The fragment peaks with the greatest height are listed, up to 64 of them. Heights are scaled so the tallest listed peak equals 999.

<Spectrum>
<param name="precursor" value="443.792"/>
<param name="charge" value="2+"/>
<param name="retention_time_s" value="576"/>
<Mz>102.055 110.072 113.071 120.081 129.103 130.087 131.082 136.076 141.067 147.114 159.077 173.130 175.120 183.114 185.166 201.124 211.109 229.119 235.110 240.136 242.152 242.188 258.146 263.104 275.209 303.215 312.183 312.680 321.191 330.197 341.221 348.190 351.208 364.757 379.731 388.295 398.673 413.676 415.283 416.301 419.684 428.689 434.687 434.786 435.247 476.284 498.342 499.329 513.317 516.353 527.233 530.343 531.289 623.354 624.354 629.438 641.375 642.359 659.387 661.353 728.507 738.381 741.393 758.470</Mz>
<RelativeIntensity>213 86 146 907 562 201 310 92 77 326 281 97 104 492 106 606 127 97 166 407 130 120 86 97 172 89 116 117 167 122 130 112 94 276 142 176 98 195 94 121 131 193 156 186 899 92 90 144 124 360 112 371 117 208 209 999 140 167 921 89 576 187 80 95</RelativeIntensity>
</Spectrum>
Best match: SLGLKQLK (95%)
Mods: none | Formula: C40H75N11O11 | Monoisotopic mass: 885.5648 Da | Bonds covered: 5 of 7 | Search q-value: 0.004 | Taxon: Acididesulfobacillus acetoxydans | Termini: one end was not made by the enzyme
Fragment ions: 129.10 -> y1-H2O; 130.09 -> y1-NH3; 147.11 -> y1; 173.13 -> a2; 183.11 -> b2-H2O; 201.12 -> b2; 240.14 -> b3-H2O; 242.19 -> y2-H2O; 258.15 -> b3; 434.79 -> p-H2O(2+); 498.34 -> y4-H2O; 499.33 -> b5; 516.35 -> y4; 629.44 -> y5

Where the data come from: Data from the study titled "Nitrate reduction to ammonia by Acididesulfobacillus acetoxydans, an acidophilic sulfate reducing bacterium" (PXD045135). Sample organism: Acididesulfobacillus acetoxydans. Digestion: trypsin. Instrument = Orbitrap Exploris 480; fragmentation = HCD.